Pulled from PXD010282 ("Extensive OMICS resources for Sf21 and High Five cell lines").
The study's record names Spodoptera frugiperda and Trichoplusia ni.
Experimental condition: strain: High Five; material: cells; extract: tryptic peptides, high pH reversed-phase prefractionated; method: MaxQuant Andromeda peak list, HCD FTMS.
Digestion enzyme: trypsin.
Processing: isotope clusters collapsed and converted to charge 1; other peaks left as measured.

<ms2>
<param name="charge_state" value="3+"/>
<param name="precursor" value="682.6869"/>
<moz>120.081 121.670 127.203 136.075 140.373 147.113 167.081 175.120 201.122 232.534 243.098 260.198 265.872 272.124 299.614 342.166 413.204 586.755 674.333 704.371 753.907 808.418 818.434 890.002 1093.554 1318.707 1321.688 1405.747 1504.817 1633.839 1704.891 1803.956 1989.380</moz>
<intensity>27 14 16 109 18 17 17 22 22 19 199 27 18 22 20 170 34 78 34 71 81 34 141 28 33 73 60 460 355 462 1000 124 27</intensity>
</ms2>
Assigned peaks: 175.120: y_1, 1318.707: y_13, 1405.747: y_14, 1504.817: y_15, 1633.839: y_16, 1704.891: y_17, 1803.956: y_18, 243.098: b_2, 342.166: b_3, 413.204: b_4, 808.418: y_16-H2O^2+
What it could be:
1. (+42.01)-AEVAEVSTSSASELLAAGRR | 0.90
Modified residues: acetylation on the N-terminus | Formula: C84H144N26O33 | Bonds covered: 7 of 19 | Protein match: Nuclear autoantigenic sperm protein (LOC113494711, A0A7E5VL75) | Location: 2-21 | Neutral mass: 2045.039 Da | Order not shown by the fragments: A1-E2, T8-R19